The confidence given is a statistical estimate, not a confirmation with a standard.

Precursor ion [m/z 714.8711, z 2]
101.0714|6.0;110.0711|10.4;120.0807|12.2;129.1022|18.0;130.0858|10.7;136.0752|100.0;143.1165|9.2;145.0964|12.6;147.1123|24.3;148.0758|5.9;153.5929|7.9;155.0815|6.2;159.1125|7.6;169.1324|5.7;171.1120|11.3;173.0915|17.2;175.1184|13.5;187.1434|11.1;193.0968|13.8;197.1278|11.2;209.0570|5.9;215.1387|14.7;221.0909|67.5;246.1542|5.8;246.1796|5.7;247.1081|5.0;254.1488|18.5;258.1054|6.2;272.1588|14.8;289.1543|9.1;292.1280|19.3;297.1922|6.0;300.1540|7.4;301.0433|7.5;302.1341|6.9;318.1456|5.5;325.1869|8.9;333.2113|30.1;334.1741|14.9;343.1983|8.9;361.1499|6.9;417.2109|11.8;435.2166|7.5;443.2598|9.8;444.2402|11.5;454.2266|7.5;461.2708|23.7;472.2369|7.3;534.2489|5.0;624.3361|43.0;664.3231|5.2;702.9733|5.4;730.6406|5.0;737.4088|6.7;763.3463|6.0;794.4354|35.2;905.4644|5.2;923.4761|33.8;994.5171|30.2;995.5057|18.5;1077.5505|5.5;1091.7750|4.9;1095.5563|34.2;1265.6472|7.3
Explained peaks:
* 147.1123 = y1
* 246.1796 = y2
* 333.2113 = y3
* 461.2708 = y4
* 624.3361 = y5
* 737.4088 = y6
* 794.4354 = y7
* 923.4761 = y8
* 994.5171 = y9
* 1095.5563 = y10
* 1265.6472 = y12
* 221.0909 = b2
* 334.1741 = b3
* 435.2166 = b4
* 129.1022 = y1-H2O
* 130.0858 = y1-NH3
* 443.2598 = y4-H2O
* 444.2402 = y4-NH3
* 905.4644 = y8-H2O
* 1077.5505 = y10-H2O
* 417.2109 = b4-H2O
* 193.0968 = a2
* 143.1165 = internal GL-CO
* 145.0964 = internal TA-CO
* 155.0815 = internal TA-H2O
* 171.1120 = internal GL
* 173.0915 = internal TA
* 187.1434 = internal LT-CO
* 197.1278 = internal LT-H2O
* 215.1387 = internal LT
* 254.1488 = internal GLT-H2O
* 258.1054 = internal AEG
* 272.1588 = internal GLT
* 292.1280 = internal YQ
* 300.1540 = internal EGI
* 302.1341 = internal TAE
* 343.1983 = internal GLTA
* 101.0714 = Imm-Q
* 136.0752 = Imm-Y
Best hit: YGLTAEGIYQSVK (0.99)
Molecular formula: C65H101N15O21 | Monoisotopic mass: 1427.7296 Da | Matched intensity: 80% | Bonds covered: 12 of 12 | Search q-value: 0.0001 | Source protein: 1-deoxy-D-xylulose-5-phosphate synthase (dxs, A0A0K2G973) | Order not fixed by the main ion series: none

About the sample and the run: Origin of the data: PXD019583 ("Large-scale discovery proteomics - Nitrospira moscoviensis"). The specimen is from Nitrospira moscoviensis. Sample conditions: run type: fraction series; strain: M-1; genome: NZ_CP011801.1; material: cells; medium: NOB mineral salts medium with nitrite; setting: membrane bioreactor, steady state; extract: soluble protein fraction, high pH reversed-phase fractionated; fraction: high pH fraction 4. Proteolytic enzyme: trypsin. Data were collected on Q Exactive.